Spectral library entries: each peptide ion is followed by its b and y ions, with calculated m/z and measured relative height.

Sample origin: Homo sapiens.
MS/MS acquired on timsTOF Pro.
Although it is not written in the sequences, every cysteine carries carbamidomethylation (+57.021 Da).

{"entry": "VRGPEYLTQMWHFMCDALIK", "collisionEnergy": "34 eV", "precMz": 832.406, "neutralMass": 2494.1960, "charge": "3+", "mz_array": [260.1969,313.1983,444.3181,458.7480,522.7773,539.2936,559.3450,567.7754,588.2975,660.8150,681.3372,719.3756,726.3353,749.8666,815.4410,823.4008,850.4161,888.9211,968.9364,997.4846,1026.4498,1044.5472,1061.9684,1118.5105,1120.5205,1134.5435,1175.0525,1175.5878,1320.6228], "intensity_array": [0.41,0.67,0.83,0.90,0.43,0.14,0.34,1.00,0.54,0.95,0.51,0.14,0.89,0.56,0.27,0.70,0.35,0.59,0.30,0.12,0.29,0.48,0.94,0.30,0.90,0.14,0.44,0.12,0.15], "ion": ["y2","b3","y4","b8^2","b9^2","b5","y5","y9^2","b10^2","y10^2","b11^2","y6","y11^2","b12^2","b7","b13^2","y7","b14^2","b15^2","y8","b16^2","b9","b17^2","b18^2","y18^2","y9","b19^2","b10","y10"]}

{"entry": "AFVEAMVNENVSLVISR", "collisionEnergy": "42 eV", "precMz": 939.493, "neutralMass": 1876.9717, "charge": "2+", "mz_array": [219.1128,262.1510,318.1812,375.2350,447.2238,474.3035,518.2609,587.3875,649.3014,674.4196,748.3698,773.4880,862.4128,887.5309,991.4553,1016.5735,1130.6165,1204.5667,1229.6848,1360.7253,1431.7625,1503.7512], "intensity_array": [0.06,0.36,0.14,1.00,0.31,0.25,0.65,0.39,0.41,0.66,0.39,0.40,0.06,0.44,0.06,0.45,0.23,0.33,0.15,0.36,0.25,0.17], "ion": ["b2","y2","b3","y3","b4","y4","b5","y5","b6","y6","b7","y7","b8","y8","b9","y9","y10","b11","y11","y12","y13","b14"]}

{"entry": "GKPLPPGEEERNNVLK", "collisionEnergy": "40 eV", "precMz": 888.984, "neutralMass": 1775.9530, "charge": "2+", "mz_array": [396.2605,493.3133,587.3511,743.4523,776.4301,1001.5374,1034.5153,1284.6543,1381.7070], "intensity_array": [0.55,0.29,0.13,0.71,0.30,1.00,0.14,0.59,0.14], "ion": ["b4","b5","y5","y6","b8","y8","b10","y11","y12"]}

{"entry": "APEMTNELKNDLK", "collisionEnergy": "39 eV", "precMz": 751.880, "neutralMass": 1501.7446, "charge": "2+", "mz_array": [260.1969,298.1397,375.2238,429.1802,489.2667,530.2279,617.3617,644.2708,730.4457,773.3134,859.4883,973.5313,1014.4924,1074.5790,1128.5354,1205.6195,1243.5624,1334.6620], "intensity_array": [0.16,1.00,0.29,0.44,0.23,0.04,0.67,0.22,0.38,0.10,0.29,0.09,0.10,0.18,0.25,0.22,0.13,0.18], "ion": ["y2","b3","y3","b4","y4","b5","y5","b6","y6","b7","y7","y8","b9","y9","b10","y10","b11","y11"]}

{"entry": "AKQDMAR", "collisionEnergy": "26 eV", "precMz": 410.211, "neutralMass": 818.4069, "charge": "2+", "mz_array": [246.1561,328.1979,377.1966,443.2249,492.2235,574.2654,620.2820], "intensity_array": [0.13,0.30,1.00,0.53,0.73,0.35,1.00], "ion": ["y2","b3","y3","b4","y4","b5","y5"]}

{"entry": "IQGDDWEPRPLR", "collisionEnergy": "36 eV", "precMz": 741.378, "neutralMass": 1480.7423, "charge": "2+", "mz_array": [385.2558,414.1983,529.2253,541.3569,638.4097,767.4523,844.3472,953.5316,1068.5585,1097.5011,1183.5854,1240.6069,1307.6378], "intensity_array": [0.64,0.11,0.63,0.25,1.00,0.12,0.46,0.70,0.45,0.23,0.45,0.16,0.11], "ion": ["y3","b4","b5","y4","y5","y6","b7","y7","y8","b9","y9","y10","b11"]}

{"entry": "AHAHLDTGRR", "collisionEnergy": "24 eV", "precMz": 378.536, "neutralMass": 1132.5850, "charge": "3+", "mz_array": [209.1033,280.1404,359.2037,388.2415,417.1993,427.7332,463.2518,489.2892,604.3162,717.4002], "intensity_array": [0.15,0.05,0.11,0.16,0.06,0.27,1.00,0.22,0.20,0.04], "ion": ["b2","b3","y6^2","y3","b4","y7^2","y8^2","y4","y5","y6"]}

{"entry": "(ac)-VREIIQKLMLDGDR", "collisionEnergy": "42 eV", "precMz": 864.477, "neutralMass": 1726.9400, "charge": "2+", "mz_array": [427.2299,540.3140,653.3981,1075.5564,1188.6405,1301.7246], "intensity_array": [0.30,1.00,0.20,0.29,0.16,0.16], "ion": ["b3","b4","b5","y9","y10","y11"]}